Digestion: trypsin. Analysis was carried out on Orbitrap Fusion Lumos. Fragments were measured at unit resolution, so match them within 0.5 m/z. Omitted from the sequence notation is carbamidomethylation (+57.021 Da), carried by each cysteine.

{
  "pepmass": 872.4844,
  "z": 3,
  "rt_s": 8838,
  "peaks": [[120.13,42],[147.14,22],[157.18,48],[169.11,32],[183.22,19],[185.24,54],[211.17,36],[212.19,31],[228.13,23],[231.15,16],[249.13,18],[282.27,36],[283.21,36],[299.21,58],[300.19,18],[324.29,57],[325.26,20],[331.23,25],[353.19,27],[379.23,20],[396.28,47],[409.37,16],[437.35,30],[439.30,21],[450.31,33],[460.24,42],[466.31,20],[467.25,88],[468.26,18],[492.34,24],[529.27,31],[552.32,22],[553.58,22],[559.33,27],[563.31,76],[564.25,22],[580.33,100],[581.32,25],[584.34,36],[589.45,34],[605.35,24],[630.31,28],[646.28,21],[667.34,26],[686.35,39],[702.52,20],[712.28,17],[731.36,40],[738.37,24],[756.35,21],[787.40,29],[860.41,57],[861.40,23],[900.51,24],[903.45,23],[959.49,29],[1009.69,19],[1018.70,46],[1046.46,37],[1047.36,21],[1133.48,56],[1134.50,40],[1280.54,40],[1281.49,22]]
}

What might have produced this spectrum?
ALNPAIPILIM(+15.99)TAFSSVETAVEALK
ID confidence: 0.99

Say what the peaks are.
580.33 (b6), 467.25 (b5), 299.21 (b3), 860.41 (y8), 1133.48 (y11), 185.24 (b2), 157.18 (a2), 396.28 (b4), 1018.70 (y19++), 120.13 (imm. F), 460.24 (y4), 1134.50 (y11 iso1), 1280.54 (y12), 731.36 (y7), 1046.46 (y10), 959.49 (y9), 630.31 (y6), 559.33 (y5), 667.34 (y13-H2O++), 581.32 (b6 iso1), 331.23 (y3), 861.40 (y8 iso1), 903.45 (b9), 147.14 (y1), 1281.49 (y12 iso1), 552.32 (a6), 439.30 (a5), 1047.36 (y10 iso1), 379.23 (b4-NH3), 1009.69 (y19-H2O++), 468.26 (b5 iso1)

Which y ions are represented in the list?
y1, y3, y4, y5, y6, y7, y8, y9, y10, y11, y12 and y19.

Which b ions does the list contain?
b2, b3, b4, b5, b6 and b9.